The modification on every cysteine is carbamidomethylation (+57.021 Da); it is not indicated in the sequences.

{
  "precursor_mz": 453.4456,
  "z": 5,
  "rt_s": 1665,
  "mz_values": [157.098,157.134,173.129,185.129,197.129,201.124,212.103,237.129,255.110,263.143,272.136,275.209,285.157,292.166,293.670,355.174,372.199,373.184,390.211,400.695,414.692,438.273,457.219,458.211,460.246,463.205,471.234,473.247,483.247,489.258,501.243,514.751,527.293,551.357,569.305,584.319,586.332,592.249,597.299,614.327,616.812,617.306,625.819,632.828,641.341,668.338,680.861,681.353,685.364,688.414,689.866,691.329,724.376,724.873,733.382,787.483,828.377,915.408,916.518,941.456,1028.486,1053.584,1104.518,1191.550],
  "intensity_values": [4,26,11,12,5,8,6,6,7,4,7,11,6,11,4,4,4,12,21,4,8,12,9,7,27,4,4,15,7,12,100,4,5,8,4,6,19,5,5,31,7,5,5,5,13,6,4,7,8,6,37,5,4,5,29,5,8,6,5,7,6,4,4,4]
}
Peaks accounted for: int IA-28 157.134, int LS-28 173.129, int IA 185.129, int LS 201.124, int PN 212.103, b2-17 255.110, b2 272.136, y2 275.209, int YK 292.166, b3-18 355.174, b3 373.184, y3 438.273, y11^3 460.246, int PNNH 463.205, a4 473.247, y12^3 489.258, b4 501.243, y8^2 527.293, y4 551.357, y9^2 584.319, a5 586.332, int PNNHE 592.249, b5-17 597.299, b5 614.327, y10-17^2 632.828, y10^2 641.341, b6-17 668.338, y11-18^2 680.861, y11-17^2 681.353, b6 685.364, y5 688.414, y11^2 689.866, y12-18^2 724.376, y12-17^2 724.873, y12^2 733.382, y6 787.483, y7 916.518, y8 1053.584
Assignment: DRTQIALSPNNHEVHIYKK
Certainty: 0.99
Mods: none | Molecular formula: C99H159N31O30 | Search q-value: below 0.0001 | Neutral mass: 2262.192 Da | Order not shown by the fragments: D1-R2

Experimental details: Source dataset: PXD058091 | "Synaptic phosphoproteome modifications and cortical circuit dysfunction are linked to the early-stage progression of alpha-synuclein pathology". Species: Mus musculus. The peptides come from proteins digested with trypsin. Spectra were acquired by HCD fragmentation; the instrument was Orbitrap Fusion Lumos.